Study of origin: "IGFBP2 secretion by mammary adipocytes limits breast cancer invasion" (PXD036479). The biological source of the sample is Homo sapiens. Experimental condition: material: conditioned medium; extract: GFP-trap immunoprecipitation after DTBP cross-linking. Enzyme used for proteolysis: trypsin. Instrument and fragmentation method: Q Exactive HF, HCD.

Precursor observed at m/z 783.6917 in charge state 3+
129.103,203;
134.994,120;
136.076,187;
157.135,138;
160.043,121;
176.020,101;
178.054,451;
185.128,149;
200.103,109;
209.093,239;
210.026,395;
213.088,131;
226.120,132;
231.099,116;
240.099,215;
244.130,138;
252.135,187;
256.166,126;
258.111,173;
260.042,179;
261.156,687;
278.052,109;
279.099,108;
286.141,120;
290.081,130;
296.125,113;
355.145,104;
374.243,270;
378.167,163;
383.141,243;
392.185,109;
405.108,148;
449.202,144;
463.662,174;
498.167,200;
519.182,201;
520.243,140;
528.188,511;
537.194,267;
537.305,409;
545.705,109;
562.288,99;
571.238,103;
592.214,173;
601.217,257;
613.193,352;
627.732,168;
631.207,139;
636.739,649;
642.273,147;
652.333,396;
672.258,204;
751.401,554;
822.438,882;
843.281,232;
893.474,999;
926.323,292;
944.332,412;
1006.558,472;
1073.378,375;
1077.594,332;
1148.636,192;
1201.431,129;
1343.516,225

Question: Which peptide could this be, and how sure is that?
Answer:
  EPACDDPDTEQAALAAVDYINK: 98%

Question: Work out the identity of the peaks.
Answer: [(129.10, "y(1)-H2O"), (136.08, "imm. Y"), (157.14, "AL-CO internal"), (185.13, "AL internal"), (200.10, "QA internal"), (209.09, "b(2)-H2O"), (213.09, "DP internal"), (231.10, "TE internal"), (240.10, "EQ-H2O internal"), (244.13, "y(2)-NH3"), (256.17, "AAL internal"), (258.11, "EQ internal"), (261.16, "y(2)"), (279.10, "DY internal"), (286.14, "AVD internal"), (290.08, "ACD internal"), (374.24, "y(3)"), (378.17, "VDY internal"), (383.14, "b(4)-H2O"), (392.19, "DYI internal"), (405.11, "ACDD internal"), (449.20, "AVDY internal"), (498.17, "b(5)-H2O"), (537.31, "y(4)"), (571.24, "PDTEQ internal"), (613.19, "b(6)-H2O"), (631.21, "b(6)"), (642.27, "PDTEQA internal"), (652.33, "y(5)"), (751.40, "y(6)"), (822.44, "y(7)"), (843.28, "b(8)"), (893.47, "y(8)"), (926.32, "b(9)-H2O"), (944.33, "b(9)"), (1006.56, "y(9)"), (1073.38, "b(10)"), (1077.59, "y(10)"), (1148.64, "y(11)"), (1201.43, "b(11)"), (1343.52, "b(13)")]

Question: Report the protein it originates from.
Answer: Alpha-2-HS-glycoprotein (AHSG, P12763, Bos taurus), residues 29 to 50.

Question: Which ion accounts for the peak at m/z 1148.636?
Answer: The ion y(11) accounts for m/z 1148.636: the last 11 residues (AALAAVDYINK), charge 1+.

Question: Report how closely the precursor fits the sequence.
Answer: theoretical_mz=783.6899; error=+2.3 ppm.